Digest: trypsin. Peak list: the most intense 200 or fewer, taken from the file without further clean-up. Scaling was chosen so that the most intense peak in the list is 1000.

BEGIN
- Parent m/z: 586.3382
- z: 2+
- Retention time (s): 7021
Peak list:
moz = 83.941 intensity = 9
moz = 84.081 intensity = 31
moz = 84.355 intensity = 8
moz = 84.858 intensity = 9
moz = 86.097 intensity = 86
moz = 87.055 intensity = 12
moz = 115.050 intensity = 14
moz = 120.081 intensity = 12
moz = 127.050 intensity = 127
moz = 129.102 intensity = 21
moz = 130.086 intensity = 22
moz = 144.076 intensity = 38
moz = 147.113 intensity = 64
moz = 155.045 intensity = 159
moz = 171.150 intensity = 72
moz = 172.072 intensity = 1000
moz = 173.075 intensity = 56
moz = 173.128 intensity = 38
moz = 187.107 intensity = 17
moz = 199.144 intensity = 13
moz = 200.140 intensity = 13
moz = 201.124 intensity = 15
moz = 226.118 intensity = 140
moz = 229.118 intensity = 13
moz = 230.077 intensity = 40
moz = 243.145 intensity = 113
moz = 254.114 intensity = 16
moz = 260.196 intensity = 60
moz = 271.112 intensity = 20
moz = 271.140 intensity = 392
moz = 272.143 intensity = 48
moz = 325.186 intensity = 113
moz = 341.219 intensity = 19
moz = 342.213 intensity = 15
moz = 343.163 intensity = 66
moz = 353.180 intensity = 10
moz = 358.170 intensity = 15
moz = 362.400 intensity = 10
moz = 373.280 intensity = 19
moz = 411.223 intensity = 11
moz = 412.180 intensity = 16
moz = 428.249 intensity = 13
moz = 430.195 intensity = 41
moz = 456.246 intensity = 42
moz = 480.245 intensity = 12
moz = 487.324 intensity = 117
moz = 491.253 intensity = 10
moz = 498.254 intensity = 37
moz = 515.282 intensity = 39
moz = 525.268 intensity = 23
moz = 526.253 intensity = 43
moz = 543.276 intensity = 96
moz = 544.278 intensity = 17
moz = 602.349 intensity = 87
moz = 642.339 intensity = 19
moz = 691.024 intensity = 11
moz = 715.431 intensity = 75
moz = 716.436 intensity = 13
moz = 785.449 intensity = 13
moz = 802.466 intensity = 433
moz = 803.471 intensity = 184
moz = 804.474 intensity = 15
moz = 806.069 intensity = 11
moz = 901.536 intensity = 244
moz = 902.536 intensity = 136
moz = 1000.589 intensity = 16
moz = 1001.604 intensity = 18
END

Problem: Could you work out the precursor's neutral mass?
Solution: In daltons, 1170.662, from (m/z − 1.00728) × 2.

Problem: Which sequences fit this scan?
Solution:
1. GNVVSLDNLLK (0.99)

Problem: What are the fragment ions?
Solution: {"84.081": "K-NH3 immonium", "86.097": "L/I immonium", "87.055": "N immonium", "129.102": "y1-H2O", "130.086": "y1-NH3", "144.076": "a2", "147.113": "y1", "155.045": "b2-NH3", "171.150": "int. VV-CO", "172.072": "b2", "173.075": "b2 M+1", "173.128": "int. SL-CO", "187.107": "int. VS", "199.144": "int. VV", "201.124": "int. SL", "229.118": "int. LD", "230.077": "int. DN", "243.145": "a3", "254.114": "b3-NH3", "260.196": "y2", "271.140": "b3", "272.143": "b3 M+1", "341.219": "int. NLL", "343.163": "int. LDN", "353.180": "b4-NH3", "373.280": "y3", "430.195": "int. SLDN", "456.246": "int. LDNL", "487.324": "y4", "602.349": "y5", "715.431": "y6", "716.436": "y6 M+1", "802.466": "y7", "803.471": "y7 M+1", "804.474": "y7 M+2", "901.536": "y8", "902.536": "y8 M+1"}

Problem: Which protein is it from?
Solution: Isoleucine--tRNA ligase (ileS, Q9ZJJ1, Helicobacter pylori), residues 616 to 626.

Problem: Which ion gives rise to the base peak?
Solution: The ion b2 gives the peak at m/z 172.072; it corresponds to the first 2 residues (GN), charge 1+.

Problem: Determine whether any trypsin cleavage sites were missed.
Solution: Missed cleavages: none.

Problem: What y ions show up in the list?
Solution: y1, y2, y3, y4, y5, y6, y7 and y8.